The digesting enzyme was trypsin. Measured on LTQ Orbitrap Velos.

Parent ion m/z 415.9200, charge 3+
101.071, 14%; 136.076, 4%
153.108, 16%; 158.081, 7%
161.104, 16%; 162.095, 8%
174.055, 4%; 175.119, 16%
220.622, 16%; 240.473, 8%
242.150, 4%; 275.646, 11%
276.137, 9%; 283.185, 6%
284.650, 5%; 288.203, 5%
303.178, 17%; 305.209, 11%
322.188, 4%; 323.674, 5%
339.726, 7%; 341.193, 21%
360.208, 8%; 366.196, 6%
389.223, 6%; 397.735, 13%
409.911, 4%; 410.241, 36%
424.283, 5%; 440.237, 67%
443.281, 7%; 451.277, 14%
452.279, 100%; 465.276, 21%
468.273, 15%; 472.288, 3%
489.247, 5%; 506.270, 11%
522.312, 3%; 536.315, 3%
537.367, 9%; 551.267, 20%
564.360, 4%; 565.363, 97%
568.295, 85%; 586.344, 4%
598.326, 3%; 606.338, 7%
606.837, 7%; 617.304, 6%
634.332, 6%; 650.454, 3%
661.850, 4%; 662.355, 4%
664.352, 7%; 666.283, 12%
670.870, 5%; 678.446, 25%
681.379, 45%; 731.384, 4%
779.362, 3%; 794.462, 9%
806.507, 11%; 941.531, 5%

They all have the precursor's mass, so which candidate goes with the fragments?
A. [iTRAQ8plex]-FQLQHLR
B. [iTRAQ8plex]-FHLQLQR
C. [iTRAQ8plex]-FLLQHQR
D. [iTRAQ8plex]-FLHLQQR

C
Matching the b and y ions to the spectrum gives 6 for A, 7 for B, 16 for C and 10 for D.

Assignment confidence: firm, 99%
Ions assigned:
175.119 → y1
303.178 → y2
440.237 → y3
220.622 → y3^2+
568.295 → y4
284.650 → y4^2+
681.379 → y5
341.193 → y5^2+
794.462 → y6
397.735 → y6^2+
452.279 → b1
565.363 → b2
678.446 → b3
806.507 → b4
472.288 → b5^2+
536.315 → b6^2+
551.267 → y4-NH3
276.137 → y4-NH3^2+
664.352 → y5-NH3
389.223 → y6-NH3^2+
424.283 → a1
537.367 → a2
650.454 → a3
409.911 → precursor-H2O^3+
410.241 → precursor-NH3^3+
242.150 → LQ internal
101.071 → imm(Q)